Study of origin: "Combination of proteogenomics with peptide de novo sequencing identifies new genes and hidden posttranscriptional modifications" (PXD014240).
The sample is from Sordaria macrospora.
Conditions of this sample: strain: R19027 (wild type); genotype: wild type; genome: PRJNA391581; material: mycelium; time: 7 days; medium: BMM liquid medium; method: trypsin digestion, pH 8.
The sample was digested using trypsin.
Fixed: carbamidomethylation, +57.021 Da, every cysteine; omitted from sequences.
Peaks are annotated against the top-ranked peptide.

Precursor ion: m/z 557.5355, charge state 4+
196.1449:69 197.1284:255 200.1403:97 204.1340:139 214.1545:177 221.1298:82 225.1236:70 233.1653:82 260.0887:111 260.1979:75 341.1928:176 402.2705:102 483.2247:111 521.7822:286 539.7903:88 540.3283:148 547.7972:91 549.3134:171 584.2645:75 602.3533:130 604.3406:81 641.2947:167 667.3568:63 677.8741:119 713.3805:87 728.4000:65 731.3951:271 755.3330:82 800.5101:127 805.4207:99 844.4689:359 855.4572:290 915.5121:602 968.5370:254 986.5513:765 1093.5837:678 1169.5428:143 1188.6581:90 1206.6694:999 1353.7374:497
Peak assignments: 1206.6694 y11 | 1093.5837 y10 | 1353.7374 y12 | 214.1545 a2 | 341.1928 y3 | 641.2947 b7-H2O | 540.3283 y5 | 204.1340 y2 | 260.0887 int. SGD | 1188.6581 y11-H2O | 755.3330 b8-H2O | 584.2645 b6-H2O | 225.1236 b2-NH3
Likeliest peptide: QLSGDTGNTFIGQRPDKAHGK (0.90)
Theoretical neutral mass: 2226.1141 Da | Precursor error: -0.6 ppm | Share of listed intensity explained: 41% | Backbone bonds with an ion: 6 of 20 | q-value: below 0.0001 | Protein match: Peptide hydrolase (SMACR_04453, A0A8S9A121) | Location: 358-378 | Taxon: Sordaria macrospora | Observed mass: 2226.113 Da
Probably mixed in: KAALEAEAALK/2 at m/z 557.83, with 200.1403 b2 | 260.1979 y2 | 402.2705 y4 | 602.3533 y6 | 713.3805 b7 | 731.3951 y7 | 855.4572 b9 | 915.5121 y9 | 968.5370 b10 | 986.5513 y10